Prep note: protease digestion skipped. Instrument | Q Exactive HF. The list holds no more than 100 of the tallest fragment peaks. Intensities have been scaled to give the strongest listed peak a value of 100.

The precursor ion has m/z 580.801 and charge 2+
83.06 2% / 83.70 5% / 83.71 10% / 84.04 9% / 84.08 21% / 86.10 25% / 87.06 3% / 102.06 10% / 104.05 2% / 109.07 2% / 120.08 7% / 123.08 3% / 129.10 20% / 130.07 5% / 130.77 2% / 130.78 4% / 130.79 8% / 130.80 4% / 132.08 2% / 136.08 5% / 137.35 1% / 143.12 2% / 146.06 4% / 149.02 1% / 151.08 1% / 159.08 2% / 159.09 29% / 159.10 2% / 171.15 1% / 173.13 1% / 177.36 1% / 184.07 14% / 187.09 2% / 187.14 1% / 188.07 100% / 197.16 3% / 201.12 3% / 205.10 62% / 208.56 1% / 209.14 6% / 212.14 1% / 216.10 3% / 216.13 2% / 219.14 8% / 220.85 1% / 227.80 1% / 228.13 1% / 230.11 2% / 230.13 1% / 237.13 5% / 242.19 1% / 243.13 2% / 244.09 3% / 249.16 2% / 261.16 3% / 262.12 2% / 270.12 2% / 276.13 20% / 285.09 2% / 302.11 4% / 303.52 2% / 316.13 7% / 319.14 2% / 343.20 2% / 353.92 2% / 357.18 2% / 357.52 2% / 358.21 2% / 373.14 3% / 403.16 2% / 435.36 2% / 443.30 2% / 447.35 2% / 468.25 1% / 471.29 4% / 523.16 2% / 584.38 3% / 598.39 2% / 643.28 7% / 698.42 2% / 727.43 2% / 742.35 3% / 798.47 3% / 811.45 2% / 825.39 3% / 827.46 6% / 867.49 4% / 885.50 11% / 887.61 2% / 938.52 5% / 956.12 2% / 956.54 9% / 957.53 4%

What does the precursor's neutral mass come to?
Applying (m/z − 1.00728) × 2 yields 1159.587 Da.

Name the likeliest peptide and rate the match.
KTQILNEEW 99%

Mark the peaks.
y1 205.10; b3 358.21; b4 471.29; b5 584.38; b6 698.42; b7 827.46; y1-H2O 187.09; y2-H2O 316.13; b2-H2O 212.14; a4 443.30; int(TQI) 343.20; int(LNE) 357.18; int(NEE) 373.14; immonium E-H2O 84.04; immonium K-NH3 84.08; immonium L/I 86.10; immonium N 87.06; immonium E 102.06; immonium W 159.09

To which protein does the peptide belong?
Histone-lysine N-methyltransferase EZH1 (EZH1, Q92800), residues 52 to 60.

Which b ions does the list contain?
b3, b4, b5, b6 and b7.